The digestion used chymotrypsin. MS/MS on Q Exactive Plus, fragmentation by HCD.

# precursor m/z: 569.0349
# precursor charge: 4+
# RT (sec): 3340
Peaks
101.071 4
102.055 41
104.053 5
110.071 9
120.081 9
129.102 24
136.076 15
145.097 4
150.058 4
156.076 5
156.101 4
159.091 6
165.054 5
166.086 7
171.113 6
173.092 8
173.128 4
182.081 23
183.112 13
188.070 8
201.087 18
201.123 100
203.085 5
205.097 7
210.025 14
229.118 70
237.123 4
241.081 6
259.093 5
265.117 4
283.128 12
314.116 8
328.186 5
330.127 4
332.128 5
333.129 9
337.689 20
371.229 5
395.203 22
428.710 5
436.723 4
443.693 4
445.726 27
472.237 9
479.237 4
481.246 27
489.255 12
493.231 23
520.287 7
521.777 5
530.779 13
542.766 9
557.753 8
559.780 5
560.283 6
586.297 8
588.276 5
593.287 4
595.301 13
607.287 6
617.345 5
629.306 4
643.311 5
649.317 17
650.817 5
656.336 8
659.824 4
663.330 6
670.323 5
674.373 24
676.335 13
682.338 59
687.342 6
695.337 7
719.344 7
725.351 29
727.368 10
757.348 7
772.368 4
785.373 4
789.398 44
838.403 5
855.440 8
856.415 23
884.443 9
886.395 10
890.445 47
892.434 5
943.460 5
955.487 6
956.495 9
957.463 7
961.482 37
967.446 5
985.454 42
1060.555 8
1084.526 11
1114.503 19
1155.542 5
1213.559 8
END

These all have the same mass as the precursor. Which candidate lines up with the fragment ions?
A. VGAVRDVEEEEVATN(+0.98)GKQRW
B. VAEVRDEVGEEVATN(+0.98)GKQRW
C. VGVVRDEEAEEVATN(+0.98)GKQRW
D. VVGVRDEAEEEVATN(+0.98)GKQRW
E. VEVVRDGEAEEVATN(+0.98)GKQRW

E. In terms of matched b and y ions, the counts are 22 for A, 22 for B, 24 for C, 22 for D and 27 for E.

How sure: confident, 99%
Assigned peaks: Q immonium (101.07), E immonium (102.06), int AT-CO (145.10), W immonium (159.09), int VA (171.11), int AT (173.09), int EA (201.09), a2 (201.12), y1 (205.10), b2 (229.12), int EE-H2O (241.08), int EE (259.09), b3 (328.19), int EAE (330.13), y5(2+) (337.69), y6(2+) (395.20), y7-H2O(2+) (436.72), y7(2+) (445.73), y8(2+) (481.25), y3 (489.26), y9-H2O(2+) (521.78), y9(2+) (530.78), b10(2+) (542.77), y10-H2O(2+) (586.30), y10(2+) (595.30), b11(2+) (607.29), y4 (617.35), y17(3+) (649.32), y11-H2O(2+) (650.82), y11(2+) (659.82), y5 (674.37), y18(3+) (682.34), y12(2+) (695.34), y19(3+) (725.35), y6-NH3 (772.37), y6 (789.40), b8 (884.44), y7 (890.45), b9 (955.49), y8 (961.48), y9 (1060.56), b10 (1084.53), b11 (1213.56)